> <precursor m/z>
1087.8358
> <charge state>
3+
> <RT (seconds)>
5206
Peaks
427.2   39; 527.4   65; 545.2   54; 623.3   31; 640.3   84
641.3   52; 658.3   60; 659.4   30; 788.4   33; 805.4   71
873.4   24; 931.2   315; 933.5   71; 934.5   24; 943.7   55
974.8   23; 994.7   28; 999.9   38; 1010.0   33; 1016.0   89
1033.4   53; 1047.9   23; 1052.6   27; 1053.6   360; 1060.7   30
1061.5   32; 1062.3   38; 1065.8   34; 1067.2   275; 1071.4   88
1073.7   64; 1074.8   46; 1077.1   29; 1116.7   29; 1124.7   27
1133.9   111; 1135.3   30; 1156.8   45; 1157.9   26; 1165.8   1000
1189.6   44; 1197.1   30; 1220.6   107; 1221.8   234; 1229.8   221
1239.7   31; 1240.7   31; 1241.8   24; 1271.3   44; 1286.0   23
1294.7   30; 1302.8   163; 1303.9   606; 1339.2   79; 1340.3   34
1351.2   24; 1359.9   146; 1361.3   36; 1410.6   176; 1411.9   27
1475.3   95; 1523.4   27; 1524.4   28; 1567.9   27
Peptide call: [Carbamidomethyl]-C[Carbamidomethyl]PETLFQPSFIGMESAGIHETTYNSIM[Oxidation]K (35%) or anything else (65%)
Fragment assignments: y10 (1239.7), y14 (1567.9), y20(2+) (1116.7), y23(2+) (1302.8), b4 (545.2), b5 (658.3), b6 (805.4), b7 (933.5), b5-H2O (640.3), b19-H2O(2+) (1071.4), b5 isotope (659.4), b7 isotope (934.5), y10 isotope (1240.7)

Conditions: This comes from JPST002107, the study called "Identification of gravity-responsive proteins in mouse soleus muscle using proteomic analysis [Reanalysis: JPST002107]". The origin of the sample is Mus musculus. Proteomic study of mouse soleus muscle under altered gravity (spaceflight, hypergravity and hindlimb unloading) to find gravity-responsive proteins linked to muscle and bone loss. Muscles from male C57BL/6J mice were analysed against matched controls, and soluble and insoluble protein fractions appear to have been measured separately. Recorded for this sample: strain: C57BL/6J; material: soleus muscle; treatment: hindlimb unloading. Protein cleavage by trypsin. Mass spectrometer used: LTQ Orbitrap Elite. Fragment m/z values are accurate only to about 0.5.